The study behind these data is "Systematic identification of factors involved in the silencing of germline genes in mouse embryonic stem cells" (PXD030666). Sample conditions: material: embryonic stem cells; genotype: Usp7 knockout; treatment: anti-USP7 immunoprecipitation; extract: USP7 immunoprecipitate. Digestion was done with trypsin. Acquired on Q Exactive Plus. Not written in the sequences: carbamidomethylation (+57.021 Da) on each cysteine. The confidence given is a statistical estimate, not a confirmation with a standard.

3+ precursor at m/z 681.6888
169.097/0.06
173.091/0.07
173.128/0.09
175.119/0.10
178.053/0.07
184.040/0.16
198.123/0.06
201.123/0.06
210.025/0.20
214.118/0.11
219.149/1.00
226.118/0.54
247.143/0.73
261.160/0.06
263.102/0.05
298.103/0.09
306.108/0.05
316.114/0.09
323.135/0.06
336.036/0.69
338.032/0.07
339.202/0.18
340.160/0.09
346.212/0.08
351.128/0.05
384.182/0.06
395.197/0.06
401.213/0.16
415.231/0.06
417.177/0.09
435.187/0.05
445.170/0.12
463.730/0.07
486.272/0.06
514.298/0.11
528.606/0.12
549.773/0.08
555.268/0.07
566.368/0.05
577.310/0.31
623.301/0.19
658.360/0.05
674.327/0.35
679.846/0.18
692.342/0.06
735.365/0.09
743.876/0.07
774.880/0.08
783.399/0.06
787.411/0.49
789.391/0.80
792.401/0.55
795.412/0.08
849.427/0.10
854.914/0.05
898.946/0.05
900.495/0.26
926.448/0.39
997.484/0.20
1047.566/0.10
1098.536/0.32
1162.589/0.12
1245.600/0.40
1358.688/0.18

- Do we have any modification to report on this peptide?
  No, none.

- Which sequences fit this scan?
  FVVNPQIFTAHPDTMLGR
Est. probability: 0.99

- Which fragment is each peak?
  173.091 int(TA), 175.119 y1, 198.123 int(PQ-CO), 214.118 int(VN), 219.149 a2, 226.118 int(PQ), 247.143 b2, 261.160 int(IF), 339.202 int(PQI), 340.160 int(NPQ), 346.212 b3, 395.197 y7^2, 463.730 y8^2, 486.272 int(PQIF), 549.773 y10^2, 577.310 y5, 623.301 y11^2, 674.327 y6-H2O, 679.846 y12^2, 692.342 y6, 735.365 y13-NH3^2, 743.876 y13^2, 783.399 y14-H2O^2, 789.391 y7, 792.401 y14^2, 849.427 y15^2, 926.448 y8, 997.484 y9, 1098.536 y10, 1245.600 y11, 1358.688 y12

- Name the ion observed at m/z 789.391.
  m/z 789.391 is assigned as y7, that is, the last 7 residues (PDTMLGR), charge 1+.

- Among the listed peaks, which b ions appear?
  b2 and b3.

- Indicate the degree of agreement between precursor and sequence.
  Calc. m/z 681.6875, error +1.9 ppm.